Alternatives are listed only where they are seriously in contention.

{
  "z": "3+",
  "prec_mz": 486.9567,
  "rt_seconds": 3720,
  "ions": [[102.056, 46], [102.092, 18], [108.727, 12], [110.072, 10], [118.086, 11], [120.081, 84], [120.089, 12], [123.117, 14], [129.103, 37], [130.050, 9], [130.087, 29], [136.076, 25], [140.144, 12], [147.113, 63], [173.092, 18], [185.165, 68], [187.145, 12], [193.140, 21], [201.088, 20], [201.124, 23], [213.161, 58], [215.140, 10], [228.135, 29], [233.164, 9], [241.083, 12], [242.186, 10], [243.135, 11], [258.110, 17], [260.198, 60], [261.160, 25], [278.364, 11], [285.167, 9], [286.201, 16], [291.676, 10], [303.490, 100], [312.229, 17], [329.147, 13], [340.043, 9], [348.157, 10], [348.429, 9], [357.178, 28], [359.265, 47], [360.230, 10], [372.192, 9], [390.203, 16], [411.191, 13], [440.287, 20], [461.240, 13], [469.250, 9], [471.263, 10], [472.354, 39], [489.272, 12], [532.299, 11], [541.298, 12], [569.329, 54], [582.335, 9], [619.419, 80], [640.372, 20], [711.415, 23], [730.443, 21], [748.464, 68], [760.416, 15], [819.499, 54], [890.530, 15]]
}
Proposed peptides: {"VLVQEAAEFLVLK": "almost certain, 99%"}
Modifications: none; Chemical formula: C69H115N15O19; Calculated mass: 1457.8494 Da; Precursor mass error: -0.8 ppm; Backbone bonds with an ion: 11 of 12; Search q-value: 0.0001; Taxon: Drosophila melanogaster
Interpreted peaks: 102.056 [E immonium], 120.081 [F immonium], 129.103 [y1-H2O], 130.087 [y1-NH3], 147.113 [y1], 173.092 [EA-CO internal], 185.165 [a2], 201.088 [EA internal], 213.161 [b2], 228.135 [VQ internal], 233.164 [FL-CO internal], 242.186 [y2-H2O], 258.110 [QE internal], 260.198 [y2], 261.160 [FL internal], 312.229 [b3], 329.147 [QEA internal], 348.157 [AEF internal], 357.178 [VQE internal], 359.265 [y3], 360.230 [FLV internal], 372.192 [EFL-H2O internal], 390.203 [EFL internal], 440.287 [b4], 461.240 [AEFL internal], 472.354 [y4], 489.272 [EFLV internal], 569.329 [b5], 619.419 [y5], 640.372 [b6], 711.415 [b7], 730.443 [y6-H2O], 748.464 [y6], 819.499 [y7], 890.530 [y8]

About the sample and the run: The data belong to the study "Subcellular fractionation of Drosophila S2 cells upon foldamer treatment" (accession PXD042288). The sample was obtained from Drosophila melanogaster. The sample: material: cultured cells; medium: Schneider's Drosophila medium; time: 48 h. Digested with trypsin. Instrument and fragmentation method: Q Exactive HF, HCD.